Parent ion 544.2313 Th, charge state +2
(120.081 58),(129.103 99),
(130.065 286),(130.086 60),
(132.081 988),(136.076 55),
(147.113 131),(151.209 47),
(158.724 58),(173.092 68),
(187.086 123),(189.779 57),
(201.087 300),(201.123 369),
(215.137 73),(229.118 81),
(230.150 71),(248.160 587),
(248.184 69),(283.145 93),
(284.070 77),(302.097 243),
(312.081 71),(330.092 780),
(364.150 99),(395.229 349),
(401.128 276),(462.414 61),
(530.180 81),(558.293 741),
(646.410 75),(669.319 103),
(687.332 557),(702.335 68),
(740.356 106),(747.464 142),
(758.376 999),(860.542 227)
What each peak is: imm F = 120.081; y1-H2O = 129.103; y1-NH3 = 130.086; imm Y = 136.076; y1 = 147.113; int(AE-CO) = 173.092; int(AE) = 201.087; y2-H2O = 230.150; y2 = 248.160; a2 = 302.097; b2-H2O = 312.081; b2 = 330.092; int(AEY) = 364.150; y3 = 395.229; b3 = 401.128; b4 = 530.180; y4 = 558.293; y5-H2O = 669.319; y5 = 687.332; y6-H2O = 740.356; y6 = 758.376
Candidate peptides:
1. C(pyrocam)WAEYFTK, 0.75
2. something else, 0.25
Measured neutral mass: 1086.448 Da

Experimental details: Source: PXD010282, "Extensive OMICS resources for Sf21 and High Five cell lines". Species listed for the study: Spodoptera frugiperda and Trichoplusia ni. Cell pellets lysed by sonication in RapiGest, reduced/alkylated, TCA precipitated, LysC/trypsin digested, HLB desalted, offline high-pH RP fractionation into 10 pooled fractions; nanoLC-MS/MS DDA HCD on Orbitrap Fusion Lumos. Experimental condition: strain: High Five; material: cells; extract: tryptic peptides, high pH reversed-phase prefractionated; method: MaxQuant Andromeda peak list, HCD FTMS. Proteins were proteolysed with trypsin. Multiply charged fragments may be listed at their singly charged m/z, since the data were charge-deconvoluted.